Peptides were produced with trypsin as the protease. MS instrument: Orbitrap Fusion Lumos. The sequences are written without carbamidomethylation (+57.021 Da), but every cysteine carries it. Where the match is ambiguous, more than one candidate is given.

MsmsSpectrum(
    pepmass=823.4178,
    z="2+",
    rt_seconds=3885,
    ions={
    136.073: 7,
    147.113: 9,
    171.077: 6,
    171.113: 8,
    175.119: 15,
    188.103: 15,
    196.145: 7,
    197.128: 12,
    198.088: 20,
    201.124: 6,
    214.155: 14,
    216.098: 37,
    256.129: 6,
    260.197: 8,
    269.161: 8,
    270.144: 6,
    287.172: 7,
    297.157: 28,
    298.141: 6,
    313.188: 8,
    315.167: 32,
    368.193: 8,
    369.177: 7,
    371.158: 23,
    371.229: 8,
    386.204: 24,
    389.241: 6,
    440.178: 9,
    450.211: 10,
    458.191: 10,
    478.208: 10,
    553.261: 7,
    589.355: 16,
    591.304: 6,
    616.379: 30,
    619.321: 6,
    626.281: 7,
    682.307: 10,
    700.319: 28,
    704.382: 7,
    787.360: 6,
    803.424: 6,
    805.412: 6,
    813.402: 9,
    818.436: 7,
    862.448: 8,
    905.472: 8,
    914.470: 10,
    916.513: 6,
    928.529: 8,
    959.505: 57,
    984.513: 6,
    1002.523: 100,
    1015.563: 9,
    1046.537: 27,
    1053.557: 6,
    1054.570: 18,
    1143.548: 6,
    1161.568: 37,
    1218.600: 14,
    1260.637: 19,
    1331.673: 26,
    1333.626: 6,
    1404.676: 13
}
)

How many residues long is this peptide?
The peptide is 16 residues long.

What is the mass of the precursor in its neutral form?
1644.821 Da, the result of (m/z minus 1.00728) times 2.

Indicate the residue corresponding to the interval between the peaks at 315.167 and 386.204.
The gap is 71.037, which matches alanine (A), residue mass 71.037.

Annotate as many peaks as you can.
- y1, 147.113
- y2, 260.197
- y3, 389.241
- y5, 589.355
- y6, 704.382
- y8, 862.448
- y9, 959.505
- y10, 1046.537
- y11, 1161.568
- y12, 1260.637
- y13, 1331.673
- b2, 216.098
- b3, 315.167
- b4, 386.204
- y3-H2O, 371.229
- y11-H2O, 1143.548
- b2-H2O, 198.088
- b3-H2O, 297.157
- b3-NH3, 298.141
- b4-H2O, 368.193
- b4-NH3, 369.177
- a2, 188.103
- a3, 287.172
- internal-VA, 171.113
- internal-TV, 201.124
- internal-PGT, 256.129
- internal-PGTD, 371.158
- internal-PGTDS, 458.191

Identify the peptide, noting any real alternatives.
NTVAVDSPGTDSIEIK
Confidence: secure, 99%
Not ruled out: none found

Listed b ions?
b2, b3 and b4.

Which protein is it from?
MORN repeat-containing protein 5 (g.29835, A0A1B6EN50, Cuerna arida), residues 6 to 21.